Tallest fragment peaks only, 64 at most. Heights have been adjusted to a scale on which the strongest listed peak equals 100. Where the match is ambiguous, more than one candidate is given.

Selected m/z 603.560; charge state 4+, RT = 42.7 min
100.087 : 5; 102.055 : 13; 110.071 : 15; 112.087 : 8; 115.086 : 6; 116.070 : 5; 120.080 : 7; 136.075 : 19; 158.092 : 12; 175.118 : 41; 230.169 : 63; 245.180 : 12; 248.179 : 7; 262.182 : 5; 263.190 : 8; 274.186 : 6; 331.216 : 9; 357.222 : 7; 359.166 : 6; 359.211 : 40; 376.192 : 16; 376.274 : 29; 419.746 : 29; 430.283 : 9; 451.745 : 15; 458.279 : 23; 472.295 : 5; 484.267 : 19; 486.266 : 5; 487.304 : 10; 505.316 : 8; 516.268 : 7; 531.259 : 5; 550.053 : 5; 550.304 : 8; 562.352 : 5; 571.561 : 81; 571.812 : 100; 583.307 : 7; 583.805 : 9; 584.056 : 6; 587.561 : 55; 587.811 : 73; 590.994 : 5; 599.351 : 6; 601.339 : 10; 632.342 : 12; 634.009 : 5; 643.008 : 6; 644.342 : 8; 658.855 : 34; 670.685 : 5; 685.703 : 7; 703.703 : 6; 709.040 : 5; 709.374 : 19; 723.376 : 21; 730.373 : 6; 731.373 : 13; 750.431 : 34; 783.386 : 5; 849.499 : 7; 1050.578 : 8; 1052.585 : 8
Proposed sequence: [TMT6plex]-ELEEK[TMT6plex]NDEM[Oxidation]RIEM[Oxidation]VR [confident]
Modified residues: a TMT 6/10/11-plex tag on the N-terminus, a TMT 6/10/11-plex tag on K5, oxidation on M9 and oxidation on M13
Molecular formula: C94[13C]8H173N25[15N]2O35S2
Backbone bonds with an ion: 8 of 14
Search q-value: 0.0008
Taxon: Mus musculus
Fragment annotation: 102.055 is imm E | 112.087 is imm R-NH3 | 158.092 is y1-NH3 | 175.118 is y1 | 230.169 is intact tag | 274.186 is y2 | 331.216 is a1 | 357.222 is y3-CH4SO | 359.211 is b1 | 472.295 is b2 | 486.266 is y4-CH4SO | 587.561 is precursor-CH4SO 4+ | 587.811 is precursor-CH4SO 4+ isotope | 599.351 is y5-CH4SO | 601.339 is b3 | 658.855 is b7 2+ | 723.376 is b8 2+ | 730.373 is b4

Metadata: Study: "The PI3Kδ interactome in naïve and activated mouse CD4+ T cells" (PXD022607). Sample species: Mus musculus. Sample details: material: CD4+ T cell blasts; extract: streptavidin affinity purification; mixed: p110δ-AviTag vs control pull-down, unstimulated vs TCR-stimulated. Enzymatic digestion was performed using trypsin. MS/MS on Q Exactive Plus, fragmentation by HCD.